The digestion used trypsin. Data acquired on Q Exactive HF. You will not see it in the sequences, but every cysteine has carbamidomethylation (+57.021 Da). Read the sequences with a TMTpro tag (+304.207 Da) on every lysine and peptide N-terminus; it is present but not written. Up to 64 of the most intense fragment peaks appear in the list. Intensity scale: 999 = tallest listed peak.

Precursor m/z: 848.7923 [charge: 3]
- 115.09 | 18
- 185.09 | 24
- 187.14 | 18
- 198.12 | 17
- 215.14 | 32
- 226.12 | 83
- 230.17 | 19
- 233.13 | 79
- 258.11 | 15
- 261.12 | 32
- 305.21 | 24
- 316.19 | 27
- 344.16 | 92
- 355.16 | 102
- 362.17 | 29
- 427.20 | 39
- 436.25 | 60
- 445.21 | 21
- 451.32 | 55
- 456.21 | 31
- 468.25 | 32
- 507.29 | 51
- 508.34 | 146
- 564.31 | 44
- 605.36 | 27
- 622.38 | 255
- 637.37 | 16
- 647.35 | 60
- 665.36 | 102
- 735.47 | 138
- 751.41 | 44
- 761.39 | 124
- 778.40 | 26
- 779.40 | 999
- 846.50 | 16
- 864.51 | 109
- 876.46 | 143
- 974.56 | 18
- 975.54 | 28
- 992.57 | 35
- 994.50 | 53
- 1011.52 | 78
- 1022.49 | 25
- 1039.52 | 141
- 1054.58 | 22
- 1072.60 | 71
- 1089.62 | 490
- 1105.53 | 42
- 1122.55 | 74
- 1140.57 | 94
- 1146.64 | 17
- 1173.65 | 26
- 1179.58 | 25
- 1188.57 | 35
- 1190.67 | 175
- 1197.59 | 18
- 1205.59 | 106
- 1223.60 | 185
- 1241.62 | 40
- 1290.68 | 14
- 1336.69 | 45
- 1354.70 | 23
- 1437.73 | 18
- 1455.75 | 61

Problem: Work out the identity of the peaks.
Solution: int TI-CO at 187.14 | int PQ-CO at 198.12 | int TI at 215.14 | int PQ at 226.12 | int PY-CO at 233.13 | int QE at 258.11 | int PY at 261.12 | cleaved tag at 305.21 | int TTI at 316.19 | int PYT-H2O at 344.16 | int PQE at 355.16 | int PYT at 362.17 | b1 at 436.25 | y1 at 451.32 | int TPQE at 456.21 | int PQEI at 468.25 | b2 at 507.29 | y2 at 508.34 | b3 at 564.31 | y3-NH3 at 605.36 | y3 at 622.38 | a4 at 637.37 | b4-H2O at 647.35 | b4 at 665.36 | y4 at 735.47 | a5 at 751.41 | b5-H2O at 761.39 | b5 at 779.40 | y5-H2O at 846.50 | y5 at 864.51 | b6 at 876.46 | y6-H2O at 974.56 | y6-NH3 at 975.54 | y6 at 992.57 | a7 at 1011.52 | b7-NH3 at 1022.49 | b7 at 1039.52 | y7-NH3 at 1072.60 | y7 at 1089.62 | b8-H2O at 1122.55 | b8 at 1140.57 | y8-NH3 at 1173.65 | y8 at 1190.67 | b9-H2O at 1223.60 | b9 at 1241.62 | b10-H2O at 1336.69 | b10 at 1354.70 | b11-H2O at 1437.73 | b11 at 1455.75

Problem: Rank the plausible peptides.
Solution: MAGTNPYTTITPQEINGK
Est. probability: 0.99

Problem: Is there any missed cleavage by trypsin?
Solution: Missed cleavages: none.

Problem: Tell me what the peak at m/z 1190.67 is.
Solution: The identity of the m/z 1190.67 peak is y8: the last 8 residues (TPQEINGK), charge 1+.

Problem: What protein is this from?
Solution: Alpha-actinin-1 (Actn1, Q9Z1P2), residues 586 to 603.